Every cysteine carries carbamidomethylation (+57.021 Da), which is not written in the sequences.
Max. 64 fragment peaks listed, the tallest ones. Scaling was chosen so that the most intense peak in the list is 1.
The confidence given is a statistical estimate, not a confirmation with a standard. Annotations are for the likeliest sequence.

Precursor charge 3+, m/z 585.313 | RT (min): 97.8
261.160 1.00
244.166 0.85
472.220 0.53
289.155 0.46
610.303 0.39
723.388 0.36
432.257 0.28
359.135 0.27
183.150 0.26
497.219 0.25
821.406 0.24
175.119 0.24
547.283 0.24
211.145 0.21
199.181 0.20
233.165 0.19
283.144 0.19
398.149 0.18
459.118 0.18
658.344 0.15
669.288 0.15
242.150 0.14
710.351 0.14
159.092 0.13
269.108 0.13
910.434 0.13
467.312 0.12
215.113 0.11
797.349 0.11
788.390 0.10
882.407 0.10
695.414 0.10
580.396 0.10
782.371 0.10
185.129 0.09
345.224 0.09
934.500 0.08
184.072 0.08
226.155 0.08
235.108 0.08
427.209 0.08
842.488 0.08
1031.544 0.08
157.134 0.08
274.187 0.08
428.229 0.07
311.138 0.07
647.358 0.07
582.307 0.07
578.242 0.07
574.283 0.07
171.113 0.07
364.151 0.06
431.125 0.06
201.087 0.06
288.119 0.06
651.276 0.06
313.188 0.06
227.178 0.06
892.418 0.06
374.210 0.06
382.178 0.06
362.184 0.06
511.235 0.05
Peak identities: 226.16 [y2-H2O], 244.17 [y2], 269.11 [b2], 364.15 [int YAE], 374.21 [int PLY], 398.15 [b3], 497.22 [b4], 582.31 [a5], 610.30 [b5], 658.34 [y6], 723.39 [b6], 821.41 [y7], 1031.54 [y9]
Hits:
1. MHEVLIPLYAEVDPK 0.99
Modified residues: none; Calculated monoisotopic mass: 1752.9120 Da; Matched intensity: 28%; Backbone bonds with an ion: 8 of 14; Neutral mass: 1752.917 Da; Order not fixed by the main ion series: M1-H2, P7-L8, A10-D13, P14-K15

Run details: Organism(s): Bombyx mori. Enzyme: trypsin. The peptide ions were fragmented by HCD; the mass spectrometer was Orbitrap Exploris 480.